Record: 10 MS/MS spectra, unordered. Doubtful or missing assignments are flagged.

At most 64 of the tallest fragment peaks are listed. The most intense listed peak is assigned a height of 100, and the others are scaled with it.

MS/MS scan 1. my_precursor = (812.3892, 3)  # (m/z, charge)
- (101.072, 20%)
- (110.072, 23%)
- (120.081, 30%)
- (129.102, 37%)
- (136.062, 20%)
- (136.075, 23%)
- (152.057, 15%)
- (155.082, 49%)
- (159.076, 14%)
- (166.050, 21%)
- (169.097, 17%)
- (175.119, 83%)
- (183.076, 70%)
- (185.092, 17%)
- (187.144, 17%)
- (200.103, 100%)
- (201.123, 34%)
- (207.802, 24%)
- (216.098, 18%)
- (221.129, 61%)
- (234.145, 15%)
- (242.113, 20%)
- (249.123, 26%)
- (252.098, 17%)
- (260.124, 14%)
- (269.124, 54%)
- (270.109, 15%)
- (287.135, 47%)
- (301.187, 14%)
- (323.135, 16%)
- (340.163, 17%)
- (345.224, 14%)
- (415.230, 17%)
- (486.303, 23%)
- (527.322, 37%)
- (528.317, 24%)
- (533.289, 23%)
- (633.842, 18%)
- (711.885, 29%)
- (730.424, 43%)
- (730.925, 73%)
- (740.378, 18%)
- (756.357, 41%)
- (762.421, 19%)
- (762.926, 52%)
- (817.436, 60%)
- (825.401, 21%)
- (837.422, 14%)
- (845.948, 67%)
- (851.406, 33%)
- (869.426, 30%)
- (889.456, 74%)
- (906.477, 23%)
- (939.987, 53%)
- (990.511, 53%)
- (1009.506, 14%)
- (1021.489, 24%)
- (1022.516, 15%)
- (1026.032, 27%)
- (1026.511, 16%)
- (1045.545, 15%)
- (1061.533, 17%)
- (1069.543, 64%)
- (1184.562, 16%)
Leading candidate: AQSATTSGPNGVSGLPRPGS(ph)GMGLR
Posterior probability: 85%
Also possible: AQSATTSGPNGVS(ph)GLPRPGSGMGLR (10%)
The site of the modification is ambiguous.
Ion assignments for the first candidate: 101.072 (immonium Q), 155.082 (int. GP), 159.076 (int. SA), 175.119 (y1), 183.076 (b2-NH3), 200.103 (b2), 216.098 (int. QS), 242.113 (int. SGP), 260.124 (int. SAT), 269.124 (b3-H2O), 270.109 (b3-NH3), 287.135 (b3), 340.163 (b4-H2O), 345.224 (y3), 533.289 (y5), 633.842 (y13-H3PO4(2+)), 711.885 (y15-H3PO4(2+)), 817.436 (y17-H3PO4(2+)), 845.948 (y18-H3PO4(2+)), 889.456 (y19-H3PO4(2+)), 939.987 (y20-H3PO4(2+)), 990.511 (y21-H3PO4(2+)), 1026.032 (y22-H3PO4(2+)), 1069.543 (y23-H3PO4(2+))

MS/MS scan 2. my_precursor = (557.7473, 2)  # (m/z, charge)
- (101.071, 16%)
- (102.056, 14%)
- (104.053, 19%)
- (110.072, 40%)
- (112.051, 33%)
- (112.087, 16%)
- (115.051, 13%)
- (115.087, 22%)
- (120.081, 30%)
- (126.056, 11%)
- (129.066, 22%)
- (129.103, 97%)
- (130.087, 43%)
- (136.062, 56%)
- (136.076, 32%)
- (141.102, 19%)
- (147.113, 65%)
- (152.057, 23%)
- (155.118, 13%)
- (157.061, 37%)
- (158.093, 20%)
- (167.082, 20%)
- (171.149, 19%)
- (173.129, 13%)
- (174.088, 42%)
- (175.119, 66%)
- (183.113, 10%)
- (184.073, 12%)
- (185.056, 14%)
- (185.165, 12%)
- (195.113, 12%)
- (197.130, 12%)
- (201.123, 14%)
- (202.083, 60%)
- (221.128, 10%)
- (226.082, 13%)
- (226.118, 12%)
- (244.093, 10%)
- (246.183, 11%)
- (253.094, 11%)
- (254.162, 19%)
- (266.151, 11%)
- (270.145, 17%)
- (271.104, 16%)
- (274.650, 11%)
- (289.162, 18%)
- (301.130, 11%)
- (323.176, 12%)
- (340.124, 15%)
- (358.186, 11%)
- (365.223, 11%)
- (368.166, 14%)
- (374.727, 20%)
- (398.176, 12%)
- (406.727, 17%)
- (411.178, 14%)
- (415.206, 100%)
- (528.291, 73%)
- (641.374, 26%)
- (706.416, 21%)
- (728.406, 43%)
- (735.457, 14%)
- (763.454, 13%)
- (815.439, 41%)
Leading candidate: NSSSLLGS(ph)GGR
Posterior probability: 99%
Ion assignments: 112.087 (immonium R-NH3), 158.093 (y1-NH3), 174.088 (a2), 175.119 (y1), 184.073 (b2-H2O), 185.056 (b2-NH3), 202.083 (b2), 271.104 (b3-H2O), 289.162 (y3), 358.186 (y4-H3PO4), 415.206 (y5-H3PO4), 528.291 (y6-H3PO4), 641.374 (y7-H3PO4), 728.406 (y8-H3PO4), 815.439 (y9-H3PO4)

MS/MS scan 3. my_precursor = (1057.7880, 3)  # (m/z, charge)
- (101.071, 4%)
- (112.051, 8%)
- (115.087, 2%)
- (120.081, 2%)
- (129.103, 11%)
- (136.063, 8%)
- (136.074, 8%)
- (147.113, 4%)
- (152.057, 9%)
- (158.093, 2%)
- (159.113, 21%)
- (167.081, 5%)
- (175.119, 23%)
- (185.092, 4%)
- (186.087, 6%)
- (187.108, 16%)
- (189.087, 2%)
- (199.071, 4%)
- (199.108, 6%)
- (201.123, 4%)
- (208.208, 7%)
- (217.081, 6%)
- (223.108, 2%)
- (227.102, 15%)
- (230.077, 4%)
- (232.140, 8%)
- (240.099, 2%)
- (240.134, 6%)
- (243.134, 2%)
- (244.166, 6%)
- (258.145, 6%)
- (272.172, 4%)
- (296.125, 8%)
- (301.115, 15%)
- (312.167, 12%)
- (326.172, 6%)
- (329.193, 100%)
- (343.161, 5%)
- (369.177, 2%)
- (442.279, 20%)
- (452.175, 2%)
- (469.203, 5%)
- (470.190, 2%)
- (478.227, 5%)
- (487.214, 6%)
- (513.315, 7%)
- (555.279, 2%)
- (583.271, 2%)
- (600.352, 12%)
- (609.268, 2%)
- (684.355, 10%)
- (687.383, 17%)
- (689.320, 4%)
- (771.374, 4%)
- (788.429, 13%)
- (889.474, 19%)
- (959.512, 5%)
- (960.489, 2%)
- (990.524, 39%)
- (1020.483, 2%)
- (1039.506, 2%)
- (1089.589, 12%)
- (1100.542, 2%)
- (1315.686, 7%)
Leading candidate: unassigned

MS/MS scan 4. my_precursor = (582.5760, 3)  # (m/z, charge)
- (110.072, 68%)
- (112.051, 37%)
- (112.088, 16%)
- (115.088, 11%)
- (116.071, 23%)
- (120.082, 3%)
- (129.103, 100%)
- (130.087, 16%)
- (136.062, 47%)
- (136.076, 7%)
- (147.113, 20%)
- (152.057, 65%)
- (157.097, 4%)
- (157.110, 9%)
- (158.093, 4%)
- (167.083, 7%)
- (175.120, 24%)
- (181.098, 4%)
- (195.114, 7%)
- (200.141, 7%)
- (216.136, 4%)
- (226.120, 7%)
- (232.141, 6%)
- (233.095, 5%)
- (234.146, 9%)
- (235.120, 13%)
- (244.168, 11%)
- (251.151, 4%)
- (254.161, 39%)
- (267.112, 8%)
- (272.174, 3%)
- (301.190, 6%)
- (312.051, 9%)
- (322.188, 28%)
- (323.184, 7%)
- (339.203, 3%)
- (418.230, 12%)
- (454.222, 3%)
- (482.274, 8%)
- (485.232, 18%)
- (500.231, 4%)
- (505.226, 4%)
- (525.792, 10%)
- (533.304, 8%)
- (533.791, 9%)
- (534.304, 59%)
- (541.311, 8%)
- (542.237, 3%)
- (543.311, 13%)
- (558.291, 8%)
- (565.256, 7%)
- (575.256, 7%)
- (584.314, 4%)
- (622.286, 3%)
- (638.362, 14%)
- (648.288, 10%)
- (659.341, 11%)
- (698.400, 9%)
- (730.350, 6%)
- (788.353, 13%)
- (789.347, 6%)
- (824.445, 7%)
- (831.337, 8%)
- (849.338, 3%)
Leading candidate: RPS(ph)MYGNHTGM(ox)PSSK
Posterior probability: 90%
Also possible: RPSMYGNHT(ph)GM(ox)PSSK (5%)
The site of the modification is ambiguous.
Ion assignments for the first candidate: 110.072 (immonium H), 112.088 (immonium R-NH3), 129.103 (y1-H2O), 130.087 (y1-NH3), 136.076 (immonium Y), 147.113 (y1), 216.136 (y2-H2O), 234.146 (y2), 254.161 (b2), 323.184 (b3-H3PO4), 418.230 (y4), 454.222 (b4-H3PO4), 558.291 (y6-CH4SO), 622.286 (y6), 659.341 (y7-CH4SO), 788.353 (b7-H3PO4), 789.347 (b7-H3PO4 13C)

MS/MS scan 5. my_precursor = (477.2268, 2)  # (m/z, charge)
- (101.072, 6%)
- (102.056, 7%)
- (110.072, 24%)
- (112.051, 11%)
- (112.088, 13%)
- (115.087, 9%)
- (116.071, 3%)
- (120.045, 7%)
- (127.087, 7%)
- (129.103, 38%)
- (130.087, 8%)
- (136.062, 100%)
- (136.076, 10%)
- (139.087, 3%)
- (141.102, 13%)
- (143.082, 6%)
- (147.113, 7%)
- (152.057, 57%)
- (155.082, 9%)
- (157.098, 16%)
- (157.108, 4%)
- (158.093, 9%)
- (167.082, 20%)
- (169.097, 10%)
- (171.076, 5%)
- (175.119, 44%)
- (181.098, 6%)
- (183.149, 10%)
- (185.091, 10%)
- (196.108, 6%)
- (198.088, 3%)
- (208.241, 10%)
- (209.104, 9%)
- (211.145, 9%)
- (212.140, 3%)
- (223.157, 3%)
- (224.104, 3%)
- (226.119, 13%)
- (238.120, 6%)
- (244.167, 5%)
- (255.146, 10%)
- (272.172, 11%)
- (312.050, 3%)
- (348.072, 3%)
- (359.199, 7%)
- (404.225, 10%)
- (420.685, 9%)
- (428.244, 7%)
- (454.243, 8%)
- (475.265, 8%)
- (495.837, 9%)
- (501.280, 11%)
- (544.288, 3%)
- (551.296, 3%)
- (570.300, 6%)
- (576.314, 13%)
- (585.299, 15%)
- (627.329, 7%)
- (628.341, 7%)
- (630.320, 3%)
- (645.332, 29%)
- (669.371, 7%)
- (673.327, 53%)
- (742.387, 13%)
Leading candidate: LPS(ph)TATQR
Posterior probability: 99%
Ion assignments: 101.072 (immonium Q), 112.088 (immonium R-NH3), 157.108 (y1-H2O), 158.093 (y1-NH3), 175.119 (y1), 183.149 (a2), 211.145 (b2), 404.225 (y3), 420.685 (y7(2+)), 428.244 (precursor-H3PO4(2+)), 475.265 (y4), 576.314 (y5), 645.332 (y6-H3PO4), 742.387 (y7-H3PO4)

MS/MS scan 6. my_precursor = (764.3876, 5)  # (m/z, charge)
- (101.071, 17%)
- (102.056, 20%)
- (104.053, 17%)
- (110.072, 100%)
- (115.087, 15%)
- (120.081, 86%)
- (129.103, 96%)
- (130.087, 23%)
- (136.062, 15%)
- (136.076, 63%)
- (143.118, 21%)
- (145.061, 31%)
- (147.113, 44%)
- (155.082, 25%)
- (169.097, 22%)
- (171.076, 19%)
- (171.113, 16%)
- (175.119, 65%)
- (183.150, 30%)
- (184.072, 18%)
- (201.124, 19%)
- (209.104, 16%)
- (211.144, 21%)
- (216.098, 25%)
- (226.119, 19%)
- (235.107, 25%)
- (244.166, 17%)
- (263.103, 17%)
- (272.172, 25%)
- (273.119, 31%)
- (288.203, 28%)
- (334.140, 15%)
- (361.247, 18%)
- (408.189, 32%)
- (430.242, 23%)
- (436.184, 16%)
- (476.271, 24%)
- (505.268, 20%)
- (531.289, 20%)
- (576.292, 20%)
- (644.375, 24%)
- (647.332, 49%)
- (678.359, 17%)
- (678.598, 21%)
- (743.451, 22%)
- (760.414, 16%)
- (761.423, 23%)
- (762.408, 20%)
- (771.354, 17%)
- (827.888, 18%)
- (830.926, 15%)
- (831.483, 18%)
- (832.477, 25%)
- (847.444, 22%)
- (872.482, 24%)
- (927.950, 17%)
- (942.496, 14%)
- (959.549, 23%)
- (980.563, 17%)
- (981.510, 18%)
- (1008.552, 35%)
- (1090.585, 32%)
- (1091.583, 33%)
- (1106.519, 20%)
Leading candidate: not identified

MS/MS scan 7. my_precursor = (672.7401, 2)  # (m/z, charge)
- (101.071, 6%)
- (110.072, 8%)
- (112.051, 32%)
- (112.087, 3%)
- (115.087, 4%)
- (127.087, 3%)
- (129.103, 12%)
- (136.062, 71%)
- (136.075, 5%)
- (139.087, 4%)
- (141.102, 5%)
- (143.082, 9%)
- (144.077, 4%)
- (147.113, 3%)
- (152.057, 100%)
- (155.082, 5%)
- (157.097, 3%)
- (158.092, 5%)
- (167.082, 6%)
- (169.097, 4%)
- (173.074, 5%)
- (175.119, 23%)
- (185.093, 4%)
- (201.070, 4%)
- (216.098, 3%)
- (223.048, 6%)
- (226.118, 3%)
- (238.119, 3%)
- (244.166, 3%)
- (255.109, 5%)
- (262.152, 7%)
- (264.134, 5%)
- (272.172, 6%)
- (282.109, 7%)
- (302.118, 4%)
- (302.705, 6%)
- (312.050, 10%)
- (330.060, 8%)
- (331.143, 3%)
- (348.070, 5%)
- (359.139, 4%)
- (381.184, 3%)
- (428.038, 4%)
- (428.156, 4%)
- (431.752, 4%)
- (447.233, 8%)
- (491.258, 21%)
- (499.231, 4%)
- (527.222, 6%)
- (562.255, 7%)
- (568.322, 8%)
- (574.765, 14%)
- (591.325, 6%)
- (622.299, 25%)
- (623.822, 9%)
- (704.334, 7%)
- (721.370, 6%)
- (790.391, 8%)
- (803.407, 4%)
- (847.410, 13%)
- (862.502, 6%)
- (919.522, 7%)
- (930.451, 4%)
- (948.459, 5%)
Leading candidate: S(ph)MTGS(ph)VMGGTTR
Posterior probability: 98%
Ion assignments: 112.087 (immonium R-NH3), 158.092 (y1-NH3), 175.119 (y1), 201.070 (b2-H3PO4), 216.098 (int. GGT), 302.118 (b3-H3PO4), 359.139 (b4-H3PO4), 491.258 (y5), 622.299 (y6), 704.334 (y7-NH3), 721.370 (y7), 790.391 (y8-H3PO4), 847.410 (y9-H3PO4), 948.459 (y10-H3PO4)

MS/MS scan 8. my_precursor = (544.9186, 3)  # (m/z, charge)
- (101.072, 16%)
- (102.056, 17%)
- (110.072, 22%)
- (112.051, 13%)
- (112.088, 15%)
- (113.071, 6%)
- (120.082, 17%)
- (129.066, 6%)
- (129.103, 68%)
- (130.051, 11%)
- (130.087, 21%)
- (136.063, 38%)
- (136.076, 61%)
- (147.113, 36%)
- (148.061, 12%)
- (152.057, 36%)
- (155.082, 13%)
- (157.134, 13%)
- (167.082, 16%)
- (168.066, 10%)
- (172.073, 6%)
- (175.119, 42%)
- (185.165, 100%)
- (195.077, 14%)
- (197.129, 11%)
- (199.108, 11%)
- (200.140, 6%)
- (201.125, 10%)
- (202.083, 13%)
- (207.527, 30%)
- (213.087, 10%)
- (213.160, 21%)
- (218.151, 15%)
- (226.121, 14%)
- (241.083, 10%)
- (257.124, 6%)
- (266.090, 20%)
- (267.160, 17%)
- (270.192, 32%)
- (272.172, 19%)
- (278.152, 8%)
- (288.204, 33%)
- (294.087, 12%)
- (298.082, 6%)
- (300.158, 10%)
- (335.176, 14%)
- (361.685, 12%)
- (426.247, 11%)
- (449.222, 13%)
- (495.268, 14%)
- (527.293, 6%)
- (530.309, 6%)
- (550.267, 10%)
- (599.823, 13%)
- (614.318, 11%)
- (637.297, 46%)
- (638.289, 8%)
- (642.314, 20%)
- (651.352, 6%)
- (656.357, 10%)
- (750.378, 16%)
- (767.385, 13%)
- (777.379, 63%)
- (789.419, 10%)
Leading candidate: RLSSS(ph)NGTLSTNGMK
Posterior probability: 30%
Also possible: RLSS(ph)SNGTLSTNGMK (25%); RLS(ph)SSNGTLSTNGMK (25%); RLSSSNGT(ph)LSTNGMK (15%)
The site of the modification is ambiguous.
Ion assignments for the first candidate: 112.088 (immonium R-NH3), 129.103 (y1-H2O), 130.087 (y1-NH3), 147.113 (y1), 270.192 (b2), 278.152 (y2), 335.176 (y3), 426.247 (b4-H2O), 449.222 (y4), 550.267 (y5), 637.297 (y6), 750.378 (y7)

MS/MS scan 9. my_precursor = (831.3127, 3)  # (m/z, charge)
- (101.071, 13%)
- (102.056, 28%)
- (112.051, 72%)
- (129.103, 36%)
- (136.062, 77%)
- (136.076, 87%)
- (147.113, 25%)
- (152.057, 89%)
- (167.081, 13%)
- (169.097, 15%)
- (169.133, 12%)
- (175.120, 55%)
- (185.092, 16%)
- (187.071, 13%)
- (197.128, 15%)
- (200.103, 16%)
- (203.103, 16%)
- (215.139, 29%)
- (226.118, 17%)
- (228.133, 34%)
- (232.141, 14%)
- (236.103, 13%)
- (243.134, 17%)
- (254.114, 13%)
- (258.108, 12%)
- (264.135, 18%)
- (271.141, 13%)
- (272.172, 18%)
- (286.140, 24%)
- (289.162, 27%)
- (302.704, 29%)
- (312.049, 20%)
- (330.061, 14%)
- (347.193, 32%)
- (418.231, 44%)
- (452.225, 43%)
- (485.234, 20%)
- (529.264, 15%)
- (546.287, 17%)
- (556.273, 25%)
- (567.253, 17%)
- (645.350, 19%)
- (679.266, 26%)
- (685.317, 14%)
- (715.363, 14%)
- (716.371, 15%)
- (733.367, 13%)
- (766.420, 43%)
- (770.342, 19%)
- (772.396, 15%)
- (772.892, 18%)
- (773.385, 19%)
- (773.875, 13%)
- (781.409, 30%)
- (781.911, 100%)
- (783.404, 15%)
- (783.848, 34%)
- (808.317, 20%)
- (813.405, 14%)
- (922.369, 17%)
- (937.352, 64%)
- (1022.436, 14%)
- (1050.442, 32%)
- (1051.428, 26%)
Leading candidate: no confident match

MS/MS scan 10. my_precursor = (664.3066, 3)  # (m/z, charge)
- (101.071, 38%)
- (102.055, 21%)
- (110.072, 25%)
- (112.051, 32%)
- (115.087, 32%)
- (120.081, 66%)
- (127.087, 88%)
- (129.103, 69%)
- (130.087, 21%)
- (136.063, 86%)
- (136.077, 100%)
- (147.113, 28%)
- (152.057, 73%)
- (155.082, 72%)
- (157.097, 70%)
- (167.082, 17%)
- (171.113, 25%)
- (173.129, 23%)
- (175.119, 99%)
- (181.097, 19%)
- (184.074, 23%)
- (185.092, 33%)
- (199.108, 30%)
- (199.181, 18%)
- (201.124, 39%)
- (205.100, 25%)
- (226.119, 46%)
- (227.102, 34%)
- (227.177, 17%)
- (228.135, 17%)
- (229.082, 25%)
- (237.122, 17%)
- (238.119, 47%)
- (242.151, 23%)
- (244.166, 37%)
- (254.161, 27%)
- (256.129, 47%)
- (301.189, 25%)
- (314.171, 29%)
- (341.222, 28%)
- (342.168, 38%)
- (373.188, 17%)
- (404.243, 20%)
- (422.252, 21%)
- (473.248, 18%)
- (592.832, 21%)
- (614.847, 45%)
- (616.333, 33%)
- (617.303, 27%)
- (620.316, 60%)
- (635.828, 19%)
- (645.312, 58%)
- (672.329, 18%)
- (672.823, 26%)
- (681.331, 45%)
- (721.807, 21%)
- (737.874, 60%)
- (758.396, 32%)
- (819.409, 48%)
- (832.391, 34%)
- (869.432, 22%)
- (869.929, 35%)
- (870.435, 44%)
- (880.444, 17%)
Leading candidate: none found

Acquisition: Species: Neurospora crassa. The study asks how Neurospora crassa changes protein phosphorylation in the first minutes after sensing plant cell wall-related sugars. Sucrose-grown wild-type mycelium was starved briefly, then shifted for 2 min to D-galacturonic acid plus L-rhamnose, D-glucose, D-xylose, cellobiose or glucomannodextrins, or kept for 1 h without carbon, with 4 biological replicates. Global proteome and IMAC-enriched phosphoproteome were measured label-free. MS used: Q Exactive.